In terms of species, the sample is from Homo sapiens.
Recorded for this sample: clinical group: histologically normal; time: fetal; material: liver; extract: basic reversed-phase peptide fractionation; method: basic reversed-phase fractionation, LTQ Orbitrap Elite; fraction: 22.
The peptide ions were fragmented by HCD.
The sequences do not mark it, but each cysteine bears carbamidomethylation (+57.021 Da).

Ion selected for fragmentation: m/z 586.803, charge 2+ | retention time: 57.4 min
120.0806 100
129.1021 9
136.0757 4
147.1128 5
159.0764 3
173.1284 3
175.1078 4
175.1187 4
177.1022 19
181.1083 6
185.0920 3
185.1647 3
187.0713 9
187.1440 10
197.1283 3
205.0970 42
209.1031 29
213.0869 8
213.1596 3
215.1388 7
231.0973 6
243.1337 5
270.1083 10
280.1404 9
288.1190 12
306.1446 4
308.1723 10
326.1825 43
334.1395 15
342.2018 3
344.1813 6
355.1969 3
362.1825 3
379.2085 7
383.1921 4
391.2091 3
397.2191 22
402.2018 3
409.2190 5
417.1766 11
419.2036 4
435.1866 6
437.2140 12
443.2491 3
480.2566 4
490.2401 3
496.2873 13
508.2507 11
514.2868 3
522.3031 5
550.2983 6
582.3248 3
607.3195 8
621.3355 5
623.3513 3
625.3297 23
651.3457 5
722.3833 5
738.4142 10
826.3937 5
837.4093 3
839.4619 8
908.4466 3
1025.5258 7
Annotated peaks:
| m/z | ion |
|---|---|
| 326.1825 | y3 |
| 397.2191 | y4 |
| 496.2873 | y5 |
| 625.3297 | y6 |
| 738.4142 | y7 |
| 839.4619 | y8 |
| 1025.5258 | y10 |
| 205.0970 | b2 |
| 334.1395 | b3 |
| 435.1866 | b4 |
| 308.1723 | y3-H2O |
| 379.2085 | y4-H2O |
| 607.3195 | y6-H2O |
| 417.1766 | b4-H2O |
| 177.1022 | a2 |
| 306.1446 | a3 |
| 159.0764 | int. GE-CO |
| 181.1083 | int. AH-CO |
| 187.0713 | int. GE |
| 187.1440 | int. TI-CO |
| 197.1283 | int. TI-H2O |
| 209.1031 | int. AH |
| 213.0869 | int. ET-H2O |
| 215.1388 | int. TI |
| 231.0973 | int. ET |
| 243.1337 | int. IE |
| 270.1083 | int. GET-H2O |
| 280.1404 | int. AHA |
| 288.1190 | int. GET |
| 342.2018 | int. IEV |
| 344.1813 | int. ETI |
| 437.2140 | int. EVAH |
| 443.2491 | int. TIEV |
| 120.0806 | imm F |
Best hit: FGETIEVAHAV
Estimated probability: 99%
Modified residues: none; Calculated monoisotopic mass: 1171.5873 Da; Cleavages seen: 8 of 10; From protein: 3-oxoacyl-[acyl-carrier-protein] reductase (CBR4, Q8N4T8); Protein's organism: Homo sapiens; Neutral mass: 1171.591 Da; Order not shown by the fragments: H9-V11